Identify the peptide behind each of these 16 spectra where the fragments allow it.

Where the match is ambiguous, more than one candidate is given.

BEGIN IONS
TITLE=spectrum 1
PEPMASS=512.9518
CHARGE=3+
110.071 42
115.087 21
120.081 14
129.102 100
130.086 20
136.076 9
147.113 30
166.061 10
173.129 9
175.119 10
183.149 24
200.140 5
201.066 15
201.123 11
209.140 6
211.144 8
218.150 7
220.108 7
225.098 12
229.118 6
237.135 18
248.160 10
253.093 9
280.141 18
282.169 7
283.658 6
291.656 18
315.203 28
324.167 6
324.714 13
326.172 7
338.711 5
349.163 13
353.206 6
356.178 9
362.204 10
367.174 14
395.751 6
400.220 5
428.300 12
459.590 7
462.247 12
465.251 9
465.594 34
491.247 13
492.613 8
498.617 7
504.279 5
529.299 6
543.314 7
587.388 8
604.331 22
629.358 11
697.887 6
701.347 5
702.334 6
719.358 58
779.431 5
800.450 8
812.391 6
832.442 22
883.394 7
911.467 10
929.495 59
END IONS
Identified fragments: 129.102 is y1-H2O+; 929.495 is y8+; 719.358 is y6+; 110.071 is immonium H; 465.594 is y12+++; 147.113 is y1+; 604.331 is y5+; 832.442 is y7+; 130.086 is y1-NH3+; 491.247 is y4+; 629.358 is y11++; 362.204 is y3+; 248.160 is y2+; 465.251 is y8++; 326.172 is int(PID); 697.887 is y12++; 529.299 is y9++; 702.334 is y6-NH3+; 701.347 is y6-H2O+
ID: [Acetyl]-VHSIKPIDLENTK picked at isotope +1
Certainty: 99%

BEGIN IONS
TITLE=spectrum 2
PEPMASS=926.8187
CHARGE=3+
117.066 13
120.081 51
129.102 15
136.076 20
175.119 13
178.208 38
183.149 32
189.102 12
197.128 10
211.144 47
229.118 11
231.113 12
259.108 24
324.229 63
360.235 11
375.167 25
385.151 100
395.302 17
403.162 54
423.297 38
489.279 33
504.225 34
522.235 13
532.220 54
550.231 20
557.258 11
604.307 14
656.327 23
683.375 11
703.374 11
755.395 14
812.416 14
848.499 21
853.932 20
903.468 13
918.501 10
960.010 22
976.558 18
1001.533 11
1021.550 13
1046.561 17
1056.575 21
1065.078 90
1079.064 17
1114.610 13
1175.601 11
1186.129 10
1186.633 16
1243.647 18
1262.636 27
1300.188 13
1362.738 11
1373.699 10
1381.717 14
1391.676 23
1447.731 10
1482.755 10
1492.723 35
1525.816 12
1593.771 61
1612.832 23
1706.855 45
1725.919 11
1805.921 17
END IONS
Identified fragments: 385.151 is b4-H2O+; 1065.078 is y19++; 324.229 is int(PIL); 1593.771 is y14+; 532.220 is b5-H2O+; 403.162 is b4+; 120.081 is immonium F; 211.144 is int(PI); 1706.855 is y15+; 423.297 is int(VPIL); 1492.723 is y13+; 489.279 is y4+; 183.149 is int(PI-CO); 1262.636 is y11+; 375.167 is a4+; 259.108 is b2+; 1391.676 is y12+; 960.010 is y17++; 550.231 is b5+; 853.932 is y15++; 1046.561 is y9+; 1079.064 is b20-NH3++; 1805.921 is y16+; 129.102 is y1-H2O+; 604.307 is y5+; 1114.610 is y20++; 522.235 is a5+; 903.468 is y16++; 231.113 is a2+; 1175.601 is y10+; 703.374 is y6+; 360.235 is y3+; 918.501 is y8+; 197.128 is int(VP)
ID: [Glu->pyro-Glu]-EFGSFVPILVLTTESEQSKVDEGRK picked at isotope +1
Certainty: 99%

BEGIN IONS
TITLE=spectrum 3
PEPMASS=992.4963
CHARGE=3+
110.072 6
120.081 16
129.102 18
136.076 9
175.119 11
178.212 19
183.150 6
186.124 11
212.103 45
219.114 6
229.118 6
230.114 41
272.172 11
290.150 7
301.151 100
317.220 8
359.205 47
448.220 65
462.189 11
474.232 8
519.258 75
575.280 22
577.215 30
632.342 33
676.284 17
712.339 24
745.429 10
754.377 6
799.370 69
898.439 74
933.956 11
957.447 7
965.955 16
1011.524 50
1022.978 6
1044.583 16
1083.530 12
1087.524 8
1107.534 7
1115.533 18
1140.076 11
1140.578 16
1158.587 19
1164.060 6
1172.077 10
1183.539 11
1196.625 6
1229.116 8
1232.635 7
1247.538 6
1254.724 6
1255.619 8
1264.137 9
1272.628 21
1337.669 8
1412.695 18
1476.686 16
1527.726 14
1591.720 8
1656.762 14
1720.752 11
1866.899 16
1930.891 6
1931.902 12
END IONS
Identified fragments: 898.439 is y8+; 799.370 is y7+; 1011.524 is y9+; 359.205 is y3+; 212.103 is int(NP); 712.339 is y6+; 575.280 is y5+; 1272.628 is y11+; 1158.587 is y10+; 1412.695 is y13-CH4SO+; 1115.533 is y20++; 120.081 is immonium F; 1140.578 is y10-H2O+; 1476.686 is y13+; 965.955 is y17++; 1866.899 is y17-CH4SO+; 1527.726 is y14-CH4SO+; 1656.762 is y15-CH4SO+; 1083.530 is y20-CH4SO++; 1931.902 is y17+ M+1; 272.172 is y2+; 933.956 is y17-CH4SO++; 186.124 is int(GK); 175.119 is y1+; 1720.752 is y15+; 1140.076 is y21-CH4SO++; 1172.077 is y21++; 1264.137 is y23++; 474.232 is y4+; 1255.619 is y11-NH3+; 1337.669 is y24++; 1591.720 is y14+; 290.150 is int(AFA); 957.447 is y17-NH3++; 1930.891 is y17+; 219.114 is int(AF); 110.072 is immonium H; 1022.978 is y18++; 229.118 is b2+
ID: [Acetyl]-SVAFAIIGKNPIEDGM[Oxidation]NFIVSHTDSPR picked at isotope +2
Certainty: 90%
Not ruled out: [Acetyl]-SVAFAIIGKN[Deamidated]PIEDGM[Oxidation]NFIVSHTDSPR picked at isotope +1 5%
The extra dalton could be deamidation or an isotope peak.

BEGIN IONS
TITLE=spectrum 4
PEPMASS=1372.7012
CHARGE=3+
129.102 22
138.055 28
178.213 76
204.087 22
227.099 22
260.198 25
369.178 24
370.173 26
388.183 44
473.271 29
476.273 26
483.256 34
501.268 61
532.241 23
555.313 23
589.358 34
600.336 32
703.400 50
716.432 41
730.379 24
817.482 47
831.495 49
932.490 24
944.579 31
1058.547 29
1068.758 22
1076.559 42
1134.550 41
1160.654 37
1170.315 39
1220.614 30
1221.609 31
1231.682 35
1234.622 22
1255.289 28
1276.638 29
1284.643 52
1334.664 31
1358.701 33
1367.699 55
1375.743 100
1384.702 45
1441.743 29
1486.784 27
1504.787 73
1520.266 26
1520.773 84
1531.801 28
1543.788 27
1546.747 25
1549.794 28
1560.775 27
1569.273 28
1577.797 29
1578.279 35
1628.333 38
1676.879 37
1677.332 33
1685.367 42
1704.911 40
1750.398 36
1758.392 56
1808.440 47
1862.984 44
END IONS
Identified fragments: 1375.743 is y13+; 1520.773 is y29++ M+1; 1504.787 is y14+; 1758.392 is y33++; 1284.643 is y24++; 703.400 is y6+; 831.495 is y7+; 1384.702 is y26++; 1862.984 is y18+; 1704.911 is y16+; 1628.333 is y31++; 1160.654 is y10+; 1578.279 is y30++ M+1; 1231.682 is y11+; 589.358 is y5+; 944.579 is y8+; 1220.614 is y23++; 1577.797 is y30++; 1058.547 is b9-NH3+; 1569.273 is y30-NH3++; 1486.784 is y14-H2O+; 476.273 is y4+; 1520.266 is y29++; 260.198 is y2+; 369.178 is b3-H2O+; 129.102 is y1-H2O+
ID: [Acetyl]-TKDLVFLTDGTITVQQYNTAGTSLEGSASEIKNLSELK picked at isotope +2
Certainty: 35%
Not ruled out: TK[Acetyl]DLVFLTDGTITVQQYNTAGTSLEGSASEIKNLSELK picked at isotope +2 30%; [Acetyl]-TKDLVFLTDGTITVQQYN[Deamidated]TAGTSLEGSASEIKNLSELK picked at isotope +1 10%; [Acetyl]-TKDLVFLTDGTITVQ[Deamidated]QYNTAGTSLEGSASEIKNLSELK picked at isotope +1 10%

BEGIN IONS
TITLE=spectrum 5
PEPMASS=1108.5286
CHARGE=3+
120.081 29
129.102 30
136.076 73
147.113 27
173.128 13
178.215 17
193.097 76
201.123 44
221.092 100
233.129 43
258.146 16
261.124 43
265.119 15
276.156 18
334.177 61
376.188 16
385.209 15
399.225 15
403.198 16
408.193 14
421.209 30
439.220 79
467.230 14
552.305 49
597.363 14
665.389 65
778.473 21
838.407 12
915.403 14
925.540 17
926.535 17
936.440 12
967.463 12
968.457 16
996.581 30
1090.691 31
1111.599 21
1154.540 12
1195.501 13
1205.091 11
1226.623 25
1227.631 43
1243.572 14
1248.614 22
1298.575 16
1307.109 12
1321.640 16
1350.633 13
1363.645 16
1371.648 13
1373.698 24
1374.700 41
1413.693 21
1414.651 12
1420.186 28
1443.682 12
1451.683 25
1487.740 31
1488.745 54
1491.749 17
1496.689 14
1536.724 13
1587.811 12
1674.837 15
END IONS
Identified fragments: 221.092 is b2+; 439.220 is y3+; 193.097 is a2+; 136.076 is immonium Y; 665.389 is y5+; 334.177 is b3+; 552.305 is y4+; 201.123 is int(LS); 1227.631 is y10+ M+1; 233.129 is int(PY-CO); 261.124 is int(PY); 1374.700 is y11+ M+1; 129.102 is y1-H2O+; 421.209 is b4+; 996.581 is y8+; 120.081 is immonium F; 147.113 is y1+; 1226.623 is y10+; 1451.683 is y24++; 1373.698 is y11+; 1111.599 is y9+; 778.473 is y6+; 276.156 is y2+; 926.535 is y7+ M+1; 925.540 is y7+; 968.457 is y16++; 403.198 is b4-H2O+; 258.146 is y2-H2O+; 1674.837 is y14+; 408.193 is int(PYF); 173.128 is int(LS-CO); 1587.811 is y13+
ID: GYLSPYFSTNKENM[Oxidation]SVN[Deamidated]FDDAFILIYEK picked at isotope +1
Certainty: 75%
Not ruled out: GYLSPYFSTN[Deamidated]KENM[Oxidation]SVN[Deamidated]FDDAFILIYEK 5%
The extra dalton could be deamidation or an isotope peak.

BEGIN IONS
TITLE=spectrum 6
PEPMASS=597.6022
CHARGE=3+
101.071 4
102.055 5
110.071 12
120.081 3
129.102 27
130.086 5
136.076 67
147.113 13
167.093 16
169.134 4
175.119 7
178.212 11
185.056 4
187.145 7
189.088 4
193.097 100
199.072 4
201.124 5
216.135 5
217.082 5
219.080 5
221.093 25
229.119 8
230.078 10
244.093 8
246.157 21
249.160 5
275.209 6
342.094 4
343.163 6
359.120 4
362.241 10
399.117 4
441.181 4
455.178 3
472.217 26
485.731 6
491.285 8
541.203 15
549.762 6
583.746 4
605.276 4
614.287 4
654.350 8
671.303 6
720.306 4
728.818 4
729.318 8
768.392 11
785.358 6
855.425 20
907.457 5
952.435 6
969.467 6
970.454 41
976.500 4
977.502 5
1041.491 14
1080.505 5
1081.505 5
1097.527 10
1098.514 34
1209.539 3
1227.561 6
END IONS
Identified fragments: 193.097 is a2+; 136.076 is immonium Y; 970.454 is y8+; 1098.514 is y10+; 129.102 is y1-H2O+; 221.093 is b2+; 855.425 is y7+; 1041.491 is y9+; 147.113 is y1+; 768.392 is y6+; 230.078 is int(DN); 362.241 is y3+; 654.350 is y5+; 729.318 is y13++ M+1; 229.119 is int(LD); 244.093 is int(NE); 491.285 is y4+; 785.358 is y14++; 671.303 is y12++; 275.209 is y2+; 549.762 is y10++; 1227.561 is y11+; 485.731 is y8++; 952.435 is y8-H2O+; 343.163 is int(LDN); 130.086 is y1-NH3+; 1081.505 is y10-H2O+ M+1; 216.135 is int(SK); 102.055 is immonium E; 201.124 is int(LD-CO); 217.082 is int(ES); 1080.505 is y10-H2O+; 728.818 is y13++; 189.088 is int(ES-CO); 614.287 is y11++; 199.072 is int(ES-H2O); 720.306 is y13-NH3++; 605.276 is y11-H2O++; 359.120 is int(DNE); 1209.539 is y11-H2O+
ID: GYLDNEGAN[Deamidated]SNYESKK picked at isotope +1
Certainty: 99%

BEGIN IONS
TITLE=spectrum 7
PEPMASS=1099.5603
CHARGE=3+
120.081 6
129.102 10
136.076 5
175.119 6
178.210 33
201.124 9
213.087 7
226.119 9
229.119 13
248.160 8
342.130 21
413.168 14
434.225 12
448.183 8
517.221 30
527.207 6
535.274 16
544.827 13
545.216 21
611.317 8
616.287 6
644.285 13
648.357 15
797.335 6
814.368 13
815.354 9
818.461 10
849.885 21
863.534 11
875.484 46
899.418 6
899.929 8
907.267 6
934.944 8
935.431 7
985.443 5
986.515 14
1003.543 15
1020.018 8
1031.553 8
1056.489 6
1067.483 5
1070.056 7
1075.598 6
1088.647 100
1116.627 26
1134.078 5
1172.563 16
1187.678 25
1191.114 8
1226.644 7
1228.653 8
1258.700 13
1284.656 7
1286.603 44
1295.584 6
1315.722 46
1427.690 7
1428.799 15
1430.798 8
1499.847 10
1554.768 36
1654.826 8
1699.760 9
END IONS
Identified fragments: 1315.722 is y14+; 875.484 is y9+; 1286.603 is b12+; 1116.627 is y11+; 849.885 is b16++; 342.130 is int(PDE); 1172.563 is b11+; 535.274 is y5+; 648.357 is y6+; 1003.543 is y10+; 1428.799 is y15+; 413.168 is int(PDEA); 986.515 is y10-NH3+; 1258.700 is y13+; 814.368 is b15++; 229.119 is b2+; 434.225 is y4+; 1499.847 is y16+; 129.102 is y1-H2O+; 818.461 is y8+; 201.124 is a2+; 611.317 is int(PN[Deamidated]KGVN); 899.929 is b17++ M+1; 248.160 is y2+; 448.183 is int(FGQD); 934.944 is b18++; 213.087 is int(DP); 935.431 is b18++ M+1; 120.081 is immonium F; 899.418 is b17++
ID: DIFGQDPN[Deamidated]KGVNPDEAVAIGAAIQGGILTGETK
Certainty: 80%
Not ruled out: DIFGQ[Deamidated]DPNKGVNPDEAVAIGAAIQGGILTGETK 15%
The peaks do not settle the modification site.

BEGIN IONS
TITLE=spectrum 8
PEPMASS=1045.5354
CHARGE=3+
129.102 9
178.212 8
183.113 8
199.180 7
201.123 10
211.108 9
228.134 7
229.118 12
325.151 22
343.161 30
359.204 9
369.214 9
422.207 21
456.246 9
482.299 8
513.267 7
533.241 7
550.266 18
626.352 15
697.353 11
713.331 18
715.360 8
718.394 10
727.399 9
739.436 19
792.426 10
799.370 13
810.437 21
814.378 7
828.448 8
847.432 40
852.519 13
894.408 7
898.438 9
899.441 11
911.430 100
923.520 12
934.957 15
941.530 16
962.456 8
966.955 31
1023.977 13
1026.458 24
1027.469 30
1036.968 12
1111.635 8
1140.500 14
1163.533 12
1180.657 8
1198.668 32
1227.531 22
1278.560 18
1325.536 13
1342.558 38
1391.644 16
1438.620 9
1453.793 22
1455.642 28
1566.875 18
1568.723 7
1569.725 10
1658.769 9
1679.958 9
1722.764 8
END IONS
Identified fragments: 911.430 is y7+; 847.432 is y7-CH4SO+; 1342.558 is y11+; 1198.668 is b11+; 343.161 is b3+; 1027.469 is y8+ M+1; 1455.642 is y12+; 1026.458 is y8+; 1227.531 is y10+; 325.151 is b3-H2O+; 1453.793 is b14+; 810.437 is b8-H2O+; 422.207 is y3+; 1278.560 is y11-CH4SO+; 713.331 is y5+; 1566.875 is b15+; 550.266 is y4+; 1391.644 is y12-CH4SO+; 941.530 is b9+; 1140.500 is y9+; 1325.536 is y11-NH3+; 1163.533 is y10-CH4SO+; 229.118 is b2+; 923.520 is b9-H2O+; 697.353 is b7-H2O+; 1569.725 is y13+ M+1; 718.394 is b14-H2O++; 201.123 is a2+; 129.102 is y1-H2O+; 1679.958 is b16+; 369.214 is int(PSAI); 456.246 is b4+; 727.399 is b14++; 211.108 is b2-H2O+; 1438.620 is y12-NH3+; 1180.657 is b11-H2O+; 962.456 is y8-CH4SO+; 715.360 is b7+; 482.299 is int(PSAII); 828.448 is b8+; 533.241 is y4-NH3+; 1568.723 is y13+; 228.134 is int(NL); 894.408 is y7-NH3+; 814.378 is y6+
ID: EVNLSATLIKEPSAIIIDSNDPTYQM[Oxidation]QK
Certainty: 99%

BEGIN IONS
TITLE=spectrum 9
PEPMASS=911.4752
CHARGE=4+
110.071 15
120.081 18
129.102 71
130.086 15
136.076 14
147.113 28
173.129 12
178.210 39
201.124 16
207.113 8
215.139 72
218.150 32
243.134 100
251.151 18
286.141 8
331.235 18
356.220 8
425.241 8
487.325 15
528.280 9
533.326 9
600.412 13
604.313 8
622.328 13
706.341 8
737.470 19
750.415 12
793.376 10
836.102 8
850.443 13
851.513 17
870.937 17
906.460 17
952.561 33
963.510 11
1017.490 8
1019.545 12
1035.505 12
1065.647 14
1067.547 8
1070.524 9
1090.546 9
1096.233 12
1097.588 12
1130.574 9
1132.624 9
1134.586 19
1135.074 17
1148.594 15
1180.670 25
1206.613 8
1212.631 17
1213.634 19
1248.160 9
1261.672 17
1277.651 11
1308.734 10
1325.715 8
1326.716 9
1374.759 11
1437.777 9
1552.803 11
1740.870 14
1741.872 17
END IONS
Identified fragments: 243.134 is b2+; 215.139 is a2+; 129.102 is y1-H2O+; 952.561 is y9+; 218.150 is y2+; 147.113 is y1+; 1180.670 is y11+; 737.470 is y7+; 251.151 is int(HL); 120.081 is immonium F; 331.235 is y3+; 851.513 is y8+; 1741.872 is y16+ M+1; 1261.672 is b11+; 870.937 is y16++; 201.124 is y2-NH3+; 1148.594 is b10+; 487.325 is y5+; 130.086 is y1-NH3+; 110.071 is immonium H; 1065.647 is y10+; 1740.870 is y16+; 600.412 is y6+; 1035.505 is b9+; 1096.233 is y30+++; 1552.803 is y14+; 1374.759 is b12+; 1308.734 is y12+; 533.326 is y10++; 1437.777 is y13+; 1130.574 is b10-H2O+; 1070.524 is y20++; 1017.490 is b9-H2O+; 356.220 is b3+; 425.241 is b4-H2O+
ID: IEISFDDKSILIKDNGIGMDEQDLTNHLGVIAK picked at isotope +1
Certainty: 85%
Not ruled out: IEISFDDKSILIKDN[Deamidated]GIGMDEQDLTNHLGVIAK 5%
The extra dalton could be deamidation or an isotope peak.

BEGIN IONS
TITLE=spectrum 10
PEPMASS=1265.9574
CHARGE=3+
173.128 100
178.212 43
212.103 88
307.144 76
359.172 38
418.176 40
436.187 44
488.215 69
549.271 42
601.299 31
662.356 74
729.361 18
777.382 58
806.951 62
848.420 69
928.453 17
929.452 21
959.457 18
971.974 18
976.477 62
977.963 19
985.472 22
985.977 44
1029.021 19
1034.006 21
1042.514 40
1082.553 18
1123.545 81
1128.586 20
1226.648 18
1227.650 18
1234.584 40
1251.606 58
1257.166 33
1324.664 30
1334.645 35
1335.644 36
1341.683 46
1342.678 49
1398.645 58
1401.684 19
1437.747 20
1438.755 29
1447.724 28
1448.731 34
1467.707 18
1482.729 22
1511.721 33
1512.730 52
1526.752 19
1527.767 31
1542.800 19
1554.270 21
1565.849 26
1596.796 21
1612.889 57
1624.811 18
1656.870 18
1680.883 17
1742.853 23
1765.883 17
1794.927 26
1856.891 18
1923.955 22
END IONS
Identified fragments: nothing assigned
ID: unassigned

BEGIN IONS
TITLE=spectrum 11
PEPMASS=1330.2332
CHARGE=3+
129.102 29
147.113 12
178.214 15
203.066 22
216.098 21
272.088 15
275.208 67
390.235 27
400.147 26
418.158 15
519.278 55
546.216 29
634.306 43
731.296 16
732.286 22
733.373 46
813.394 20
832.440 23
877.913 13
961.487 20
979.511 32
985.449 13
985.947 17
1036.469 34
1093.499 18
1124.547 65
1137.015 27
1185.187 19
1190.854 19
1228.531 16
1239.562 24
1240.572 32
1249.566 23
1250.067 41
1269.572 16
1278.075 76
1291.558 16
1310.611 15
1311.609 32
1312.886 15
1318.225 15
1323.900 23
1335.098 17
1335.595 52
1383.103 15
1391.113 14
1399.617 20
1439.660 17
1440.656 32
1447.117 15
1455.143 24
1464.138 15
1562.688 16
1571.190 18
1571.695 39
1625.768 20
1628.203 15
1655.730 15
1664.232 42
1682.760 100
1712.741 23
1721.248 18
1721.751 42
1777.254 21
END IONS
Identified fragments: nothing assigned
ID: none found

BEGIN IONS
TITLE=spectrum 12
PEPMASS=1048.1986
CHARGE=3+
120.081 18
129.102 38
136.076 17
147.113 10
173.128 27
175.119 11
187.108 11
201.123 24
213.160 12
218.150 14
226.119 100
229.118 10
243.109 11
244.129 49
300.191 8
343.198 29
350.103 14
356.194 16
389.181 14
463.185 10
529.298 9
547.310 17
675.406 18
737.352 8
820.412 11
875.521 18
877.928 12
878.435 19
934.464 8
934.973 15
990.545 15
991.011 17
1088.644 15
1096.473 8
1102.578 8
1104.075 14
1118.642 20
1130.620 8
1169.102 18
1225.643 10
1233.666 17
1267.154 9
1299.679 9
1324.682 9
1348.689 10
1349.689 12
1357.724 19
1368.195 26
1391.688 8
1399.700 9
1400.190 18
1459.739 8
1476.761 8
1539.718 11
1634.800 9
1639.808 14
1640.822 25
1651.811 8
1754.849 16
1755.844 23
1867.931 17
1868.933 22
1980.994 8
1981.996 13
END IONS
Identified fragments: nothing assigned
ID: no reliable match

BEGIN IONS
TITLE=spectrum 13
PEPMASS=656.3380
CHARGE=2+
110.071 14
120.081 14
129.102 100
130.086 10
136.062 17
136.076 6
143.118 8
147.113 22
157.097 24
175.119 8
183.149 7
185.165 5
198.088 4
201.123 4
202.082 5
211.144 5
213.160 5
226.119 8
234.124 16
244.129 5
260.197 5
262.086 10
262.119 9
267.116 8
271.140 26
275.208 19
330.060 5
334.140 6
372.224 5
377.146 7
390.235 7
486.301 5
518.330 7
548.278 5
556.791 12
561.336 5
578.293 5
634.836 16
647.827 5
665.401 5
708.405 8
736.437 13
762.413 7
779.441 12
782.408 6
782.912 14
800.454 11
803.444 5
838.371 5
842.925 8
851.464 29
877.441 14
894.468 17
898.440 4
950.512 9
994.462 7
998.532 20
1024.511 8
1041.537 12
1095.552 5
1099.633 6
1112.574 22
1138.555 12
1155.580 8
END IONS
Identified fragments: 129.102 is y1-H2O+; 851.464 is y7+; 147.113 is y1+; 1112.574 is y9+; 998.532 is y8+; 275.208 is y2+; 120.081 is immonium F; 736.437 is y6+; 556.791 is y9++; 130.086 is y1-NH3+; 390.235 is y3+; 377.146 is int(NFD); 518.330 is y4+; 334.140 is int(FDA); 372.224 is y3-H2O+; 665.401 is y5+; 548.278 is y9-NH3++; 1095.552 is y9-NH3+
ID: [Acetyl]-GVNFDAFKDKK picked at isotope +1
Certainty: 90%

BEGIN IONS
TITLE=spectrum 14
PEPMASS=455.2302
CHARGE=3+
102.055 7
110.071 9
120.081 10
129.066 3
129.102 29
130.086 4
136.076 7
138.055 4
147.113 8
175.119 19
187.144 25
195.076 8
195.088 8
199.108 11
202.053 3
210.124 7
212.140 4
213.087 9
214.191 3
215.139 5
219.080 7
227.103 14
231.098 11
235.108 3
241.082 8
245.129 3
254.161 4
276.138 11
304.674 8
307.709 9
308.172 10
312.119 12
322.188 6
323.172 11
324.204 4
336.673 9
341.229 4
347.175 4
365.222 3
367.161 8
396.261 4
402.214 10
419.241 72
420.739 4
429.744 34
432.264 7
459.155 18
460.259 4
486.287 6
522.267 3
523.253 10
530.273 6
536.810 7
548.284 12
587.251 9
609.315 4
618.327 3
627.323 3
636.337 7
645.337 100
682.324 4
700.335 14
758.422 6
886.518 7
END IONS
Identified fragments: 645.337 is y5+; 419.241 is y3+; 175.119 is y1+; 459.155 is b4-H2O+; 700.335 is b6-H2O+; 227.103 is int(PE); 312.119 is b3-H2O+; 548.284 is y4+; 199.108 is int(PE-CO); 323.172 is y5++; 231.098 is a2+; 276.138 is int(M[Oxidation]K); 402.214 is y3-NH3+; 120.081 is immonium F; 587.251 is b5-H2O+; 241.082 is b2-H2O+; 102.055 is a1+; 886.518 is y7+; 219.080 is int(AM[Oxidation]); 210.124 is y3++; 322.188 is y2+; 758.422 is y6+; 530.273 is y4-H2O+; 347.175 is int(AM[Oxidation]K); 460.259 is int(AM[Oxidation]KI); 245.129 is int(PF); 627.323 is y5-H2O+
ID: EEAM[Oxidation]KIPEPFR picked at isotope +1
Certainty: 99%

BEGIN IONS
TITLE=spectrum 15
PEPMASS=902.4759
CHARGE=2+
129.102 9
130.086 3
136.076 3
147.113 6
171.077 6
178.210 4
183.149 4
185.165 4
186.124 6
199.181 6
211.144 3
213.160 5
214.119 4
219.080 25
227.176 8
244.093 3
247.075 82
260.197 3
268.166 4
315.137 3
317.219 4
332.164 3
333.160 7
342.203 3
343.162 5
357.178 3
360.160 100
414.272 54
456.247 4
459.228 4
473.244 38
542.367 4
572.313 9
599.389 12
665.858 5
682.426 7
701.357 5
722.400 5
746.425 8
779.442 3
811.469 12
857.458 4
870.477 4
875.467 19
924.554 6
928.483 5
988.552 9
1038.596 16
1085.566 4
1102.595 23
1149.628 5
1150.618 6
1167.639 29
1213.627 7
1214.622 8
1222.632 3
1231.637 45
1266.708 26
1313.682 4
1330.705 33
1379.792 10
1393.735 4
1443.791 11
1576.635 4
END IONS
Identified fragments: 360.160 is b3+; 247.075 is b2+; 414.272 is y4+; 1231.637 is y11+; 473.244 is b4+; 1330.705 is y12+; 1167.639 is y11-CH4SO+; 1266.708 is y12-CH4SO+; 219.080 is a2+; 1102.595 is y10+; 875.467 is y8+; 1038.596 is y10-CH4SO+; 811.469 is y8-CH4SO+; 599.389 is y6+; 1443.791 is y13+; 1379.792 is y13-CH4SO+; 988.552 is y9+; 572.313 is b5+; 129.102 is y1-H2O+; 1214.622 is y11-NH3+; 746.425 is y7+; 227.176 is int(LL); 682.426 is y7-CH4SO+; 333.160 is int(M[Oxidation]GK); 1213.627 is y11-H2O+; 924.554 is y9-CH4SO+; 186.124 is int(GK); 199.181 is int(LL-CO); 147.113 is y1+; 722.400 is y13++; 928.483 is b8+; 701.357 is b6+; 343.162 is int(VEN); 213.160 is int(LV); 665.858 is y12++; 317.219 is y3+; 1313.682 is y12-NH3+; 857.458 is y8-H2O+; 1085.566 is y10-NH3+; 542.367 is y5+; 456.247 is int(LVEN); 268.166 is int(PGL); 185.165 is int(LV-CO); 342.203 is int(LVE); 260.197 is y2+; 130.086 is y1-NH3+; 357.178 is int(ENI); 244.093 is int(EN); 332.164 is a3+
ID: DMLLVENIEM[Oxidation]GKPGLK picked at isotope +1
Certainty: 99%

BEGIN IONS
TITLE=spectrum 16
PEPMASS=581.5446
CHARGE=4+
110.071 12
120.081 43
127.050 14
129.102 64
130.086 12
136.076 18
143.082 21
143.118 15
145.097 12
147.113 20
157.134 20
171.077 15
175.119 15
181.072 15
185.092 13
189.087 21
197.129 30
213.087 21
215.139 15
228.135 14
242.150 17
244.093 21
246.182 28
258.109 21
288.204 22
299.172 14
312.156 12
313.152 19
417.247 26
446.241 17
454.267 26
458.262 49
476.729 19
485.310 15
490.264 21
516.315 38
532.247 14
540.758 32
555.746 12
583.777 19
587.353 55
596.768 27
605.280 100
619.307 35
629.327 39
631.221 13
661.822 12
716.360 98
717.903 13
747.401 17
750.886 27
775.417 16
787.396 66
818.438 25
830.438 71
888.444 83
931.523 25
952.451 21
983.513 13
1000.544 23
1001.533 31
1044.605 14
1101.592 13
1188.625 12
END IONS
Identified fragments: nothing assigned
ID: no reliable match

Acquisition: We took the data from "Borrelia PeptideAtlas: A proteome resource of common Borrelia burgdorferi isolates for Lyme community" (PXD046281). The biological source of the sample is Borreliella burgdorferi.